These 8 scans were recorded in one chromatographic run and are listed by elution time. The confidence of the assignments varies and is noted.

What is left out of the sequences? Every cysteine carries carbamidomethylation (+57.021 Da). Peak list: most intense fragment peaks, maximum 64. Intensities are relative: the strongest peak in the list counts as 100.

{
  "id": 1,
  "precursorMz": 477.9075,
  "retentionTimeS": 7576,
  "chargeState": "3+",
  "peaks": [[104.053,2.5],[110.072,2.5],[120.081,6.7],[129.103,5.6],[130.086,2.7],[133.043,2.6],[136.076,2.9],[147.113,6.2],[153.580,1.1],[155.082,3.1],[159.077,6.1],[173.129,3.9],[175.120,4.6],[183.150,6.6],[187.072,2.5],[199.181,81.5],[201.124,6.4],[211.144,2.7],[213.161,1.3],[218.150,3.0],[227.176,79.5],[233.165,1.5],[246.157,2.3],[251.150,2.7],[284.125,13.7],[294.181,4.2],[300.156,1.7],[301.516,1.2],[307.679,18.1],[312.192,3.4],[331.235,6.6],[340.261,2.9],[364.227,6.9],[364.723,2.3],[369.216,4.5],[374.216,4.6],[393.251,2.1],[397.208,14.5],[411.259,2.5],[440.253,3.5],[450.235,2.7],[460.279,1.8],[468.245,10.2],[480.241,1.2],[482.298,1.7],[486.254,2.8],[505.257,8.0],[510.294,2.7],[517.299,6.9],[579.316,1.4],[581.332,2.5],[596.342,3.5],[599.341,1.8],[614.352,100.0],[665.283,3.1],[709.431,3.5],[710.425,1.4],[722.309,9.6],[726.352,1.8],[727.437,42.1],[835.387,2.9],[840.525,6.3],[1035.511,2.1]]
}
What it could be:
  DAPITVLGCMQAR (strong)
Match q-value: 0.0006
Marked peaks: 104.053 M immonium; 133.043 C(cam) immonium; 159.077 a2; 175.120 y1; 187.072 b2; 246.157 y2; 284.125 b3; 369.216 a4; 374.216 y3; 397.208 b4; 480.241 b5-H2O; 505.257 y4; 579.316 b6-H2O; 665.283 y5; 722.309 y6; 835.387 y7; 1035.511 y9

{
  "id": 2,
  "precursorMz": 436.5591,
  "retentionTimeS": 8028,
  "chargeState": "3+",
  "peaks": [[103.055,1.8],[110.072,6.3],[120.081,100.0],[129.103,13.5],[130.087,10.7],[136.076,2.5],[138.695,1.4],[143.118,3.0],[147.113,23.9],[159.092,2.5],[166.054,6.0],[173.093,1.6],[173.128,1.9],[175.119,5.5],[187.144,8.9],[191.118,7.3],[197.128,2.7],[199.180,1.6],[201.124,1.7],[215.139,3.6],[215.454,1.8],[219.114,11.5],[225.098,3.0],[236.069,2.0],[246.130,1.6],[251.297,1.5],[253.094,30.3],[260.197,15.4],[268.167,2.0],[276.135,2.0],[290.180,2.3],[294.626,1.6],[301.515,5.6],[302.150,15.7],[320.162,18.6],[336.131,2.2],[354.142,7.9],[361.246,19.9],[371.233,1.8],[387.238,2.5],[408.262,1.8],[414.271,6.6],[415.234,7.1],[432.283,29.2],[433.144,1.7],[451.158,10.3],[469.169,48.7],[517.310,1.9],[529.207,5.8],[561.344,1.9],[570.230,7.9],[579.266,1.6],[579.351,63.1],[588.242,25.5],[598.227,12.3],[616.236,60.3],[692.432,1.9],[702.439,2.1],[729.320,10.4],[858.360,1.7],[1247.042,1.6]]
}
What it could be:
  DHTDFIFATIK (very strong)
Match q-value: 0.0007
Marked peaks: 110.072 H immonium; 120.081 F immonium; 129.103 y1-H2O; 130.087 y1-NH3; 147.113 y1; 173.093 int(AT); 187.144 int(TI-CO); 191.118 int(FA-CO); 197.128 int(TI-H2O); 215.139 int(TI); 219.114 int(FA); 225.098 a2; 253.094 b2; 260.197 y2; 290.180 y5²⁺; 302.150 int(FAT-H2O); 320.162 int(FAT); 336.131 b3-H2O; 354.142 b3; 361.246 y3; 414.271 y4-H2O; 432.283 y4; 451.158 b4-H2O; 469.169 b4; 561.344 y5-H2O; 579.351 y5; 588.242 a5; 598.227 b5-H2O; 616.236 b5; 692.432 y6; 729.320 b6

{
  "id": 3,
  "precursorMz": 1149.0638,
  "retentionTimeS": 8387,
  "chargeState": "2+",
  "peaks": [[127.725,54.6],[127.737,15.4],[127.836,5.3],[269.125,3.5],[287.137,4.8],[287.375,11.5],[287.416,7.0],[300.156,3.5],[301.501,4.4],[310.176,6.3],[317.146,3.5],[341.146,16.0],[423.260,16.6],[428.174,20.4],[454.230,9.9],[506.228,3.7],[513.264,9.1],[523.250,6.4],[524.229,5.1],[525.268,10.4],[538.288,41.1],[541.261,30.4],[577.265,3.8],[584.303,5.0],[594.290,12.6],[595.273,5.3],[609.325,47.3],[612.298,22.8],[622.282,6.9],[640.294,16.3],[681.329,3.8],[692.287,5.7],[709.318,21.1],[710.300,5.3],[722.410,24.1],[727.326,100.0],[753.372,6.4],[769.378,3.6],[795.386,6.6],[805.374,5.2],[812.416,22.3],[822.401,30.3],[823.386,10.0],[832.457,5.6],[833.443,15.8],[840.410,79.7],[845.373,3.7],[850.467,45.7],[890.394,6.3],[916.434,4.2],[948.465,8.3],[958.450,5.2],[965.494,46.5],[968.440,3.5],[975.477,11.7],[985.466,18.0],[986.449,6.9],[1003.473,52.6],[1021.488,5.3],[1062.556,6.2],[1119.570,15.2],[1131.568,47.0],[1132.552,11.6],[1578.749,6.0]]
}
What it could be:
  ANTVYGLGFASEQHLSQFAEK (weak)
Marked peaks: 269.125 b3-H2O; 287.137 b3; 1578.749 y14

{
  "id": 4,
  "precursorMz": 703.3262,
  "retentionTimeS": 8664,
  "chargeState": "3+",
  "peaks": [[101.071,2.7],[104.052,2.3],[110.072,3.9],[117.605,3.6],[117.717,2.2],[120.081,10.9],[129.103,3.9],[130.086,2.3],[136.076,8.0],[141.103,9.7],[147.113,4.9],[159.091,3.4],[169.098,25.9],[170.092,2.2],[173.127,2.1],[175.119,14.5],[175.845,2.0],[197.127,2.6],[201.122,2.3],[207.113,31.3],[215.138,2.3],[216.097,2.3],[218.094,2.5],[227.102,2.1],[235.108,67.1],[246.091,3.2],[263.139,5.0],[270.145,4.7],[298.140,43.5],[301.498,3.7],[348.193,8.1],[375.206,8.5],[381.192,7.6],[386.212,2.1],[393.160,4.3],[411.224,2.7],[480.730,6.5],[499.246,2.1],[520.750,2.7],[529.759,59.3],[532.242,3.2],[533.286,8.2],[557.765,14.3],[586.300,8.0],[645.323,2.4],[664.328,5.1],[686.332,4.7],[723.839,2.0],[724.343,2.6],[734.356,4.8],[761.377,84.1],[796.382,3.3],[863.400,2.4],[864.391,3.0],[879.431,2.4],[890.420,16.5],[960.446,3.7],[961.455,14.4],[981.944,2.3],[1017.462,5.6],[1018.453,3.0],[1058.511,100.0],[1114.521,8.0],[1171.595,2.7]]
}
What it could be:
  NMFLQMGTAPGPEGACDLAK (strong)
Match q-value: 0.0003
Marked peaks: 101.071 Q immonium; 104.052 M immonium; 120.081 F immonium; 129.103 y1-H2O; 130.086 y1-NH3; 147.113 y1; 201.122 y2-NH3; 218.094 a2; 246.091 b2; 393.160 b3; 480.730 y9²⁺; 557.765 y11²⁺; 734.356 y7; 863.400 y8; 960.446 y9; 1017.462 y10; 1114.521 y11

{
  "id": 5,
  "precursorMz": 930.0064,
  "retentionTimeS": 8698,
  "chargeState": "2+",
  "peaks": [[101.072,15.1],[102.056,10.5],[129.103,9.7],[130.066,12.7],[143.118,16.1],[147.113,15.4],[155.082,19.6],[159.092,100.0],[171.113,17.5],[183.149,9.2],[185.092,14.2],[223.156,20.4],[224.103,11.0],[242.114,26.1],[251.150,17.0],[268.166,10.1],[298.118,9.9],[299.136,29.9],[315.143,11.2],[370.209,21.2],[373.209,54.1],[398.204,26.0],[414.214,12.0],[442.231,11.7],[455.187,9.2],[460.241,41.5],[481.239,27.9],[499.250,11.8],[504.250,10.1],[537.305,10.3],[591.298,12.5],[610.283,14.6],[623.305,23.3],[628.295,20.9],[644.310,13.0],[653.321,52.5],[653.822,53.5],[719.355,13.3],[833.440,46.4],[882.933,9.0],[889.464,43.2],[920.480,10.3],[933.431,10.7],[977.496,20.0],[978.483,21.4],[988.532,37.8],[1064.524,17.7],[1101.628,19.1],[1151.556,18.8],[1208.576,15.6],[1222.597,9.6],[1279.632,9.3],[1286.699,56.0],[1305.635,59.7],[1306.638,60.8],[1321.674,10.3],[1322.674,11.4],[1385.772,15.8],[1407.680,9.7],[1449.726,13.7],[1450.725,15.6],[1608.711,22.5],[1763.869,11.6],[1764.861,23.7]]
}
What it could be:
  LTASTVGQIVGLQSDEIK (very strong)
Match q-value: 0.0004
Marked peaks: 101.072 Q immonium; 102.056 E immonium; 129.103 y1-H2O; 147.113 y1; 268.166 b3-H2O; 373.209 b4; 591.298 y5; 719.355 y6; 889.464 y8; 988.532 y9; 1101.628 y10; 1286.699 y12; 1385.772 y13

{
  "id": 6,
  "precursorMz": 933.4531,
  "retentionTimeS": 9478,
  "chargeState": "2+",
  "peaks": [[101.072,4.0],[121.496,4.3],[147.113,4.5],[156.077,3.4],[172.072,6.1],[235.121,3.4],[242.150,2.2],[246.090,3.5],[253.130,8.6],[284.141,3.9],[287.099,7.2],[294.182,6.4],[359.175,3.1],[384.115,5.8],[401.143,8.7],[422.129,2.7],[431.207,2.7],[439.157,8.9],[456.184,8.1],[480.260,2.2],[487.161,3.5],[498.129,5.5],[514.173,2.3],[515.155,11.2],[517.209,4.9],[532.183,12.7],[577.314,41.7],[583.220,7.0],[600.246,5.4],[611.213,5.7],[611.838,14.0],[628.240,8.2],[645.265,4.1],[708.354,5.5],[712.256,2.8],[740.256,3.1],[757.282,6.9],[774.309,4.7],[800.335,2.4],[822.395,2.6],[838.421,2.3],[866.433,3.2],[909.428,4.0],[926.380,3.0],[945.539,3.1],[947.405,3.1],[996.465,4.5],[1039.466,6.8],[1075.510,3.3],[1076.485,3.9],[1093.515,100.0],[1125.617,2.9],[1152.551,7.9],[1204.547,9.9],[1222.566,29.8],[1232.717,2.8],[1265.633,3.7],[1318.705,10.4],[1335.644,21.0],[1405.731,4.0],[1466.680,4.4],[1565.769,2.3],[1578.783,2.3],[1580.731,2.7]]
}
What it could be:
  TAQCSPEFSAGLELLSR (strong)
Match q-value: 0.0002
Marked peaks: 101.072 Q immonium; 628.240 b6-NH3; 645.265 b6; 757.282 b7-NH3; 774.309 b7; 838.421 y15-H2O²⁺; 945.539 y9; 1318.705 y12; 1405.731 y13; 1565.769 y14

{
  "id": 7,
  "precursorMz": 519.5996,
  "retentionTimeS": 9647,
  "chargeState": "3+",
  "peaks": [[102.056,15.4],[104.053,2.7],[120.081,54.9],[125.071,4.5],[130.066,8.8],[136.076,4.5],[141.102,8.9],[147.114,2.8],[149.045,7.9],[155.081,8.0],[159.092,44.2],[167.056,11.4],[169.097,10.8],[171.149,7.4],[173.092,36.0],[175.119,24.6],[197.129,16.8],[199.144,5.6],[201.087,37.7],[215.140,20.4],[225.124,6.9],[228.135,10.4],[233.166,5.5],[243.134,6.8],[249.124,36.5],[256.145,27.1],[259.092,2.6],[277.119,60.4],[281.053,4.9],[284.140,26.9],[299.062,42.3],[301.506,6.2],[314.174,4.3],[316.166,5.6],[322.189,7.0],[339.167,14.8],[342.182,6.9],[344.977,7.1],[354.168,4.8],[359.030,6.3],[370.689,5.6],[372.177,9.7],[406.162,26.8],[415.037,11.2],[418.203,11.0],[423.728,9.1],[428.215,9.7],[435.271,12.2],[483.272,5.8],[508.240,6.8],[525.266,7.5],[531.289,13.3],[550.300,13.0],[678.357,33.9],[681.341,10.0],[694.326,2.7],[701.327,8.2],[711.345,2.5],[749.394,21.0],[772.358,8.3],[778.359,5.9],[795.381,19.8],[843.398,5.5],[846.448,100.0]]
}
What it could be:
  AELNPWPAFINER (very strong)
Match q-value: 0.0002
Marked peaks: 102.056 E immonium; 120.081 F immonium; 141.102 int(PA-CO); 159.092 W immonium; 169.097 int(PA); 173.092 a2; 175.119 y1; 201.087 b2; 215.140 int(EL-CO); 225.124 int(EL-H2O); 228.135 int(LN); 243.134 int(EL); 256.145 int(PW-CO); 284.140 int(PW); 314.174 b3; 316.166 int(PAF); 418.203 y3; 423.728 y7²⁺; 428.215 b4; 508.240 b5-NH3; 525.266 b5; 531.289 y4; 678.357 y5; 694.326 b6-NH3; 711.345 b6; 749.394 y6; 846.448 y7

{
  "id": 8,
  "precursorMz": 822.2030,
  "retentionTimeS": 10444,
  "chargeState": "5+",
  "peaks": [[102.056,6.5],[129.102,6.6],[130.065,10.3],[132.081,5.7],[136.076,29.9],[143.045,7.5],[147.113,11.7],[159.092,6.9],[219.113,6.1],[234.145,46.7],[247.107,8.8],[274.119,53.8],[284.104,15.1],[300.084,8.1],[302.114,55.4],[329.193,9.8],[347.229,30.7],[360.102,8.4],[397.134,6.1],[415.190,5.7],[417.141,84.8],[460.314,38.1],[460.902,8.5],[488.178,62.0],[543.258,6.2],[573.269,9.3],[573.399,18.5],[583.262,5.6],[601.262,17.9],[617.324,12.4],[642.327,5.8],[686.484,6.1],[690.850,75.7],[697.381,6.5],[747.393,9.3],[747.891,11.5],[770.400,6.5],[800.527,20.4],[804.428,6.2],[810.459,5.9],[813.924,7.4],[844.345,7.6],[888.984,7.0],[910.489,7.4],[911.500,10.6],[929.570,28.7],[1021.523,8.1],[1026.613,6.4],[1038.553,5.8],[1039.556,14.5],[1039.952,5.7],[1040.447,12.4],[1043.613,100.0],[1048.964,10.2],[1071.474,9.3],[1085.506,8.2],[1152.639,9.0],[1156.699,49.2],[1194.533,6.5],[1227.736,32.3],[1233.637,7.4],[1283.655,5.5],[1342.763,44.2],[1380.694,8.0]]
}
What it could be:
  QHEDFVWLHDTLSETEEYAGLIIPPAPSKPDFDGPR (weak)
Marked peaks: 102.056 E immonium; 136.076 Y immonium; 159.092 W immonium; 329.193 y3; 460.902 y13³⁺; 573.269 y5-H2O; 642.327 y12²⁺; 690.850 y13²⁺; 747.393 y14²⁺; 747.891 y14²⁺ 13C; 888.984 y17²⁺; 1039.952 b17-H2O²⁺; 1040.447 b17-NH3²⁺; 1048.964 b17²⁺; 1194.533 b20²⁺; 1283.655 y12; 1380.694 y13
Another precursor seems to contribute: DWDALNENIILLSK, 2+, precursor 822.44. Ions: 147.113 y1; 234.145 y2; 302.114 b2; 347.229 y3; 417.141 b3; 460.314 y4; 488.178 b4; 573.399 y5; 601.262 b5; 686.484 y6; 800.527 y7; 844.345 b7; 929.570 y8; 1043.613 y9; 1071.474 b9; 1156.699 y10; 1227.736 y11; 1342.763 y12

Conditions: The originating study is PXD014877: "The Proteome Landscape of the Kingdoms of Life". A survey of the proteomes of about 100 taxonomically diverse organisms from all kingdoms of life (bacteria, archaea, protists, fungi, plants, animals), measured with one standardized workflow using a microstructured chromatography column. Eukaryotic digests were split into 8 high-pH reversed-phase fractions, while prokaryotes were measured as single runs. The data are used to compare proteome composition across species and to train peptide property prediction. The sample: organism: Gallus gallus; fraction: high-pH fraction 7. The proteins were cleaved with trypsin. MS instrument: Q Exactive | fragmentation: HCD.